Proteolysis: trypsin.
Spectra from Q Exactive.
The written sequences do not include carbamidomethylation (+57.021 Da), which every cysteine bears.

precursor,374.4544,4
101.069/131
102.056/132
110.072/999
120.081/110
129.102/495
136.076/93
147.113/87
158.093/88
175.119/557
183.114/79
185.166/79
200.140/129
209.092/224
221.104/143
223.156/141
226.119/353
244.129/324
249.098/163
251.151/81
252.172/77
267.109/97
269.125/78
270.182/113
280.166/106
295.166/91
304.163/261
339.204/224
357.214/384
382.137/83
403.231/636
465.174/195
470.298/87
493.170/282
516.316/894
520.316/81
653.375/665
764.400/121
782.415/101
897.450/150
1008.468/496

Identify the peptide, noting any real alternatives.
DKILQDEHLVER (prob. 0.98)

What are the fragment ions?
y1 (175.119), y2 (304.163), y3 (403.231), y4 (516.316), y5 (653.375), y6 (782.415), y7 (897.450), b2 (244.129), b3 (357.214), b4 (470.298), y1-NH3 (158.093), y6-H2O (764.400), y8-NH3 (1008.468), b2-H2O (226.119), b3-H2O (339.204), HL-CO internal (223.156), EH-H2O internal (249.098), HL internal (251.151), EH internal (267.109), DEH internal (382.137), imm(E) (102.056), imm(H) (110.072)

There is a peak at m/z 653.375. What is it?
mz=653.375; ion=y5; description=the last 5 residues (HLVER), charge 1+

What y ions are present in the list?
y1, y2, y3, y4, y5, y6 and y7.